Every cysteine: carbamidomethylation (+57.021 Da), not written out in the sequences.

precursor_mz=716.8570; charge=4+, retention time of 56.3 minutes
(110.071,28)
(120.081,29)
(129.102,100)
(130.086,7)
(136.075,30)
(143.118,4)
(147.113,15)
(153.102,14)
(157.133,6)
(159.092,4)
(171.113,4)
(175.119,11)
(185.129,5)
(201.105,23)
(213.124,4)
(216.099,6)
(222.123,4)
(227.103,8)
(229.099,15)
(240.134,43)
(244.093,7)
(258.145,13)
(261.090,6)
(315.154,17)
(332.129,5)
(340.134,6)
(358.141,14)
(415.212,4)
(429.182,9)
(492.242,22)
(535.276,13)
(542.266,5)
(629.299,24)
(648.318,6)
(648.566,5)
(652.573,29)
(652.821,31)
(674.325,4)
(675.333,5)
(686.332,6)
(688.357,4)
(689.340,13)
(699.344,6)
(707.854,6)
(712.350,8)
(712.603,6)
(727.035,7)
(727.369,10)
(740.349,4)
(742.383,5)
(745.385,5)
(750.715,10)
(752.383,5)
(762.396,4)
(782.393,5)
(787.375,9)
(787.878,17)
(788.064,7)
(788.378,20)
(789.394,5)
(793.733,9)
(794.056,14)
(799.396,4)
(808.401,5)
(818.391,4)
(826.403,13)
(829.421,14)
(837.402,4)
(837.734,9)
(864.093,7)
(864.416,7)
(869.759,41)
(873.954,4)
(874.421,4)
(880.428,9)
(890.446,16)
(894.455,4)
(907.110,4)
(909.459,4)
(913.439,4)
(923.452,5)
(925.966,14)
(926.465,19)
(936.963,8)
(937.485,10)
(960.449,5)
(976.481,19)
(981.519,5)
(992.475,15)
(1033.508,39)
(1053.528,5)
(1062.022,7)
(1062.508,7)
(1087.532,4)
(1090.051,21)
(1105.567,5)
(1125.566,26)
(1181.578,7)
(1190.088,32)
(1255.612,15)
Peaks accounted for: 175.119 -> y1, 492.242 -> y4, 629.299 -> y5, 315.154 -> y5^2+, 742.383 -> y6, 829.421 -> y7, 415.212 -> y7^2+, 992.475 -> y8, 1105.567 -> y9, 762.396 -> y12^2+, 826.403 -> y14^2+, 890.446 -> y15^2+, 925.966 -> y16^2+, 976.481 -> y17^2+, 1033.508 -> y18^2+, 689.340 -> y18^3+, 1090.051 -> y19^2+, 727.035 -> y19^3+, 1125.566 -> y20^2+, 750.715 -> y20^3+, 1190.088 -> y21^2+, 793.733 -> y21^3+, 1255.612 -> y22^2+, 837.402 -> y22^3+, 869.759 -> y23^3+, 652.573 -> y23^4+, 258.145 -> b2, 799.396 -> b7, 913.439 -> b8, 880.428 -> b16^2+, 936.963 -> b17^2+, 1062.022 -> b19^2+, 675.333 -> y11-H2O^2+, 789.394 -> y13-NH3^2+, 1181.578 -> y21-NH3^2+, 240.134 -> b2-H2O, 712.350 -> precursor-H2O^4+, 712.603 -> precursor-NH3^4+, 157.133 -> int. AL-CO, 185.129 -> int. AL, 201.105 -> int. PM-CO, 216.099 -> int. NT, 227.103 -> int. EP, 229.099 -> int. PM, 261.090 -> int. ME, 332.129 -> int. MEA, 340.134 -> int. EPM-H2O, 358.141 -> int. EPM, 429.182 -> int. PMEA, 542.266 -> int. PMEAL, 110.071 -> imm. H, 120.081 -> imm. F, 136.075 -> imm. Y, 652.821 -> y23^4+ isotope, 727.369 -> y19^3+ isotope, 837.734 -> y22^3+ isotope, 926.465 -> y16^2+ isotope
Peptide call: KEPMEALNTAQGARDFIYSLHSTER (99%)
Mods: none; Elemental formula: C123H194N36O41S; Explained intensity: 68%; Bonds covered: 18 of 24; Precursor neutral mass: 2863.399 Da; Residues the ladder does not order: K1-E2, G12-A13, R14-F16, S22-E24

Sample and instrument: The study's record names Homo sapiens and Mus musculus. The sample: strain: C57BL/6; material: cerebellum; genotype: wild type; extract: whole tissue lysate (8 M urea); method: Orbitrap Exploris 480. Protease for the digest: trypsin. Precursor fragmentation: HCD.